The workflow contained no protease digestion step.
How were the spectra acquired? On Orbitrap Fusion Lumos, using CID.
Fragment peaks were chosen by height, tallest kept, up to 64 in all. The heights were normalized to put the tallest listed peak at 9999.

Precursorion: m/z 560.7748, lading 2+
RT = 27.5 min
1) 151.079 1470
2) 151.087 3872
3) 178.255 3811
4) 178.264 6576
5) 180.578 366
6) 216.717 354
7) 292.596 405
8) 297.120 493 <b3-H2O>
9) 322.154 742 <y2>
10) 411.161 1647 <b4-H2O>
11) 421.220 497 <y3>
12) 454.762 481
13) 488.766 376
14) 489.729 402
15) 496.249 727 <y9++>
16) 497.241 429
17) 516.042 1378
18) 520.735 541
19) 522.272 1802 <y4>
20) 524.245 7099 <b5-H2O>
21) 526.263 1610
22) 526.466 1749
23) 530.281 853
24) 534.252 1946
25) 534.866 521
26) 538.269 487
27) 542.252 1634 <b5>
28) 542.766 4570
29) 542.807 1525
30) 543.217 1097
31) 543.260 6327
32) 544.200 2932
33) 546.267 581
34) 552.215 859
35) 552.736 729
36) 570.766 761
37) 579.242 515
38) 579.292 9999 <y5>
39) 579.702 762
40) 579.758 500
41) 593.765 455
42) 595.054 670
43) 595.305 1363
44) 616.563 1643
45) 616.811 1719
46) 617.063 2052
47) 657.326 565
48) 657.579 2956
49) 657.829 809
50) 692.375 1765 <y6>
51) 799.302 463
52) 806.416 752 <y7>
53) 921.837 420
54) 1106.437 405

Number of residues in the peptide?
It contains 10 residues.

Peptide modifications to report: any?
Yes; oxidation on M9.

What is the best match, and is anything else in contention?
ENANLGTVM(ox)R
Certainty: 99%